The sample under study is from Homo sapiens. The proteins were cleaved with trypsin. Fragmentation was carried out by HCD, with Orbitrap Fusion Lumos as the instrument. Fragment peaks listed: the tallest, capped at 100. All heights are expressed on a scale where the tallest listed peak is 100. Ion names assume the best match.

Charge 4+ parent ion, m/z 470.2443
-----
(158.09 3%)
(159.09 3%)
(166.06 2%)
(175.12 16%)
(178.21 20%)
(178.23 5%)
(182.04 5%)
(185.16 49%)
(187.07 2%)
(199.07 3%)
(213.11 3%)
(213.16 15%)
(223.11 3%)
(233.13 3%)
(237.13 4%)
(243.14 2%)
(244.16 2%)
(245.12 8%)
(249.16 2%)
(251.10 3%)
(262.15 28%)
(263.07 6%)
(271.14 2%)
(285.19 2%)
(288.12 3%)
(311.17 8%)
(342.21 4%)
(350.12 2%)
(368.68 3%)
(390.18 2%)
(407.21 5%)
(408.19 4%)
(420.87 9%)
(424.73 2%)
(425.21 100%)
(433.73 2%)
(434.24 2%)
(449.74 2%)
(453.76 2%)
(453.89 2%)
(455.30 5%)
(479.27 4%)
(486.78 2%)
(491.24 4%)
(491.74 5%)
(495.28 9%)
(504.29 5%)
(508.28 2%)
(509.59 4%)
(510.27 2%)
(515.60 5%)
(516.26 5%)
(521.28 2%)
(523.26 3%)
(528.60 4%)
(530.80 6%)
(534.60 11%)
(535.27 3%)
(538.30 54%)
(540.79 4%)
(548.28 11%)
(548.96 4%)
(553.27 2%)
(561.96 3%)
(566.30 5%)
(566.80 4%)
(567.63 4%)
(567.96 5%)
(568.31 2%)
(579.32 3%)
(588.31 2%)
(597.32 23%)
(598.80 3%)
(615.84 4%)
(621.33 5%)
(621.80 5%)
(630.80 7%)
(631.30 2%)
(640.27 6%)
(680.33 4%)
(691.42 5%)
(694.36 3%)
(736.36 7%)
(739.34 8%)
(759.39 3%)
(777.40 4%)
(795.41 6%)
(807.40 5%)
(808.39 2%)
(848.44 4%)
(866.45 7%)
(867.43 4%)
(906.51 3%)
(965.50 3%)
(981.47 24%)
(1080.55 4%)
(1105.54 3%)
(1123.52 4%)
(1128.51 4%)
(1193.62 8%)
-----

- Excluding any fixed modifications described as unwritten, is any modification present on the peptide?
  Yes, list a diglycine remnant of ubiquitin on K3 and oxidation on M12.

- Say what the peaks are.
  {"175.12": "y1", "262.15": "y2", "425.21": "y3", "213.11": "y3^2", "538.30": "y4", "213.16": "b2", "455.30": "b3", "691.42": "b5", "906.51": "b8", "453.76": "b8^2", "504.29": "b9^2", "1193.62": "b11", "597.32": "b11^2", "158.09": "y1-NH3", "245.12": "y2-NH3", "407.21": "y3-H2O", "408.19": "y3-NH3", "621.33": "y5-CH4SO", "736.36": "y6-CH4SO", "495.28": "b9-H2O^2", "530.80": "b10-H2O^2", "588.31": "b11-H2O^2", "185.16": "a2", "187.07": "int(AD)", "223.11": "int(YS-CO)", "237.13": "int(VH)", "251.10": "int(YS)", "263.07": "int(DM(+15.99))", "288.12": "int(TAD)", "342.21": "int(VK(+114.04))", "479.27": "int(K(+114.04)VH)"}

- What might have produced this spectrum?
    LVK(+114.04)VHGGTTADM(+15.99)IYSR (99%)